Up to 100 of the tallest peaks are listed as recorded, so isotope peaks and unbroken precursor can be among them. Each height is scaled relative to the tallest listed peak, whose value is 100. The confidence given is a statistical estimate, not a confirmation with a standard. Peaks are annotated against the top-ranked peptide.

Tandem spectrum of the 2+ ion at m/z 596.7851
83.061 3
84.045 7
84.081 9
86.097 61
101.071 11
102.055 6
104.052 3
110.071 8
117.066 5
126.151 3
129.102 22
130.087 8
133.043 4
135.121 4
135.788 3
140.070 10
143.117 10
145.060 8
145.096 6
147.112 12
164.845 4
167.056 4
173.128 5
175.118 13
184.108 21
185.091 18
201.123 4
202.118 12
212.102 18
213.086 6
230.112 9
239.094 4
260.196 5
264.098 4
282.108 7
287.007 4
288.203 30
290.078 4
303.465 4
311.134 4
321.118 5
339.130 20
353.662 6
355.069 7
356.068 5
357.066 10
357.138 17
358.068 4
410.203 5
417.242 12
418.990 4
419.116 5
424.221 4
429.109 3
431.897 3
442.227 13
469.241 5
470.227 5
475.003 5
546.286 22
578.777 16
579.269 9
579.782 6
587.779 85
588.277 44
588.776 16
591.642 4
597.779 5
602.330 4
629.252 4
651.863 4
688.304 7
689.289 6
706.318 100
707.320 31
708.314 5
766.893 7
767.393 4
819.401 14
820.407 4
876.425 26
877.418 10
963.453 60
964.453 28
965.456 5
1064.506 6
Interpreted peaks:
mz,ion
84.05,immonium E-H2O
86.10,immonium L/I
101.07,a1
102.06,immonium E
117.07,int SG-CO
133.04,immonium C(cam)
145.06,int SG
175.12,y1
202.12,a2
212.10,b2-H2O
213.09,b2-NH3
230.11,b2
288.20,y2
290.08,int C(cam)E
353.66,y5++
357.14,b4-NH3
410.20,y6++
417.24,y3
469.24,b5-H2O
470.23,b5-NH3
546.29,y4
587.78,precursor-H2O++
588.28,precursor-H2O++ M+1
588.78,precursor-H2O++ M+2
688.30,y5-H2O
689.29,y5-NH3
706.32,y5
707.32,y5 M+1
819.40,y6
820.41,y6 M+1
876.43,y7
963.45,y8
964.45,y8 M+1
965.46,y8 M+2
1064.51,y9
Proposed sequence: QTSGIC(cam)EELR
ID confidence: 99%
Chemical formula: C47H81N15O19S; Backbone bonds with an ion: 9 of 9; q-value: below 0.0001; Taxon: Bacillus atrophaeus; Observed mass: 1191.556 Da; Stretches of unproven order: none

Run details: The material is from Bacillus atrophaeus ATCC 9372. Shotgun proteomics was used to catalogue the proteome of Bacillus atrophaeus spores, a biological indicator used to test decontamination procedures. Four spore protein samples were analysed. Sample details: strain: ATCC 9372; material: spores; extract: SDS-PAGE single band, trypsin digest. The peptides result from digestion with trypsin. The mass spectrometer used for acquisition was Q Exactive HF.